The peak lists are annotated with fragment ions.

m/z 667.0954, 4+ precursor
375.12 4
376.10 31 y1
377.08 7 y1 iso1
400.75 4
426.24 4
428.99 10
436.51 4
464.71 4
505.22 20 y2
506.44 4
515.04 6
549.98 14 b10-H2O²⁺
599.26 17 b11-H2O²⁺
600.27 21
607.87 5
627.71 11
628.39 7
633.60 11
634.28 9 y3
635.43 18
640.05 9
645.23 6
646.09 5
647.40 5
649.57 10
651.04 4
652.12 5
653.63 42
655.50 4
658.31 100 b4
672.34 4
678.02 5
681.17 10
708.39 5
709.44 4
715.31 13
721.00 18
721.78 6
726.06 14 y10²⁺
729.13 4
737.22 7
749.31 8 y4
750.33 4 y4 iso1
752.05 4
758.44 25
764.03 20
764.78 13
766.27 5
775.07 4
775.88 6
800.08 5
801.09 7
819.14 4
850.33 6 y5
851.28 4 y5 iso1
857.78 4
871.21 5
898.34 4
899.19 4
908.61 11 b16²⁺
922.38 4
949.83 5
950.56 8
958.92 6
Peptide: [TMT6plex]-LSEVAAAGTSVQEQNTTDEEK[TMT6plex]
Posterior probability: 0.99
Could also be: none close
Molecular formula: C105[13C]8H187N27[15N]2O44
Calculated mass: 2664.3496 Da
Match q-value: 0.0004
Protein: Protein CLEC16A (Clec16a, Q80U30)
Residues: 430-450
Taxon: Mus musculus
Residues the ladder does not order: L1-V4, A5-V11, Q12-T16

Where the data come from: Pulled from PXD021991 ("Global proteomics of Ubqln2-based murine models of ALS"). The study's record names Homo sapiens and Mus musculus. Urea lysis, reduction/alkylation, methanol-chloroform precipitation, LysC/trypsin digestion, TMT10-plex labelling, basic-pH reversed-phase fractionation (12 fractions), nanoLC C18 with SPS-MS3 on an Orbitrap Fusion. Experimental condition: material: hippocampus; tmt channels: Ubqln2 knockout and wild type littermates mixed; method: TMT10-plex SPS-MS3, Orbitrap Fusion; fraction: 10. The digest was prepared with trypsin. For these spectra the fragmentation method was CID. The fragment scans are low resolution (about ±0.5 m/z).